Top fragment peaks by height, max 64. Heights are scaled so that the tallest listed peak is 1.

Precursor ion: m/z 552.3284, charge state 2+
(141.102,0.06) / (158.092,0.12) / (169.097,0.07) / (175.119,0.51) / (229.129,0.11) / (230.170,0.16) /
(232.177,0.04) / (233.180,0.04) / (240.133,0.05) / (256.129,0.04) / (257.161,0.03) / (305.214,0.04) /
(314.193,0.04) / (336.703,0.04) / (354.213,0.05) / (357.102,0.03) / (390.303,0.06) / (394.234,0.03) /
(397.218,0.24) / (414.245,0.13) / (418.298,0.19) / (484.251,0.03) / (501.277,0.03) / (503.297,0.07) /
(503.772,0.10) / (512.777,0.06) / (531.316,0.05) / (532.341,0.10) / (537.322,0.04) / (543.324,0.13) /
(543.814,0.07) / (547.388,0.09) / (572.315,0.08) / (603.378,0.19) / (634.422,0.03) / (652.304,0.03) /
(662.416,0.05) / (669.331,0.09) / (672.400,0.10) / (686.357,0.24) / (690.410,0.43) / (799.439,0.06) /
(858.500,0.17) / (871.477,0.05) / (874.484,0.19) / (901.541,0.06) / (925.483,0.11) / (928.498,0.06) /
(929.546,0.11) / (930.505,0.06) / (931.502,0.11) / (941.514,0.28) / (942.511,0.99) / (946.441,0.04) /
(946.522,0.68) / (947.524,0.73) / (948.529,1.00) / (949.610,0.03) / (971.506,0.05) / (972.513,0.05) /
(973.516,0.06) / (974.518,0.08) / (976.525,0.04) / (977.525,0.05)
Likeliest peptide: [TMTpro]-LNASPAAR (99%)
Modified residues: a TMTpro tag on the N-terminus | Elemental formula: C41[13C]7H83N13[15N]2O14 | Calculated monoisotopic mass: 1102.6419 Da | Mass error: +0.3 ppm | Species: Homo sapiens | Neutral mass: 1102.642 Da | Residues the ladder does not order: P5-A6
Ions assigned:
| m/z | ion |
|---|---|
| 175.119 | y(1) |
| 414.245 | y(4) |
| 501.277 | y(5) |
| 572.315 | y(6) |
| 686.357 | y(7) |
| 418.298 | b(1) |
| 532.341 | b(2) |
| 603.378 | b(3) |
| 690.410 | b(4) |
| 858.500 | b(6) |
| 158.092 | y(1)-NH3 |
| 229.129 | y(2)-NH3 |
| 397.218 | y(4)-NH3 |
| 484.251 | y(5)-NH3 |
| 669.331 | y(7)-NH3 |
| 672.400 | b(4)-H2O |
| 390.303 | a(1) |
| 662.416 | a(4) |
| 543.324 | parent-H2O++ |
| 543.814 | parent-NH3++ |
| 240.133 | internal-PAA |
| 256.129 | internal-ASP |
| 305.214 | tag ion |

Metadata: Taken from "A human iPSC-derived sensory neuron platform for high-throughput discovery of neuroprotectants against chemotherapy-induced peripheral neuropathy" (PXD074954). The sample was sourced from Homo sapiens. Sample conditions: run type: fraction series; extract: Fe-NTA phosphopeptide enrichment; fraction: 16. Proteins were proteolysed with trypsin. Run on Orbitrap Ascend, fragmented with HCD.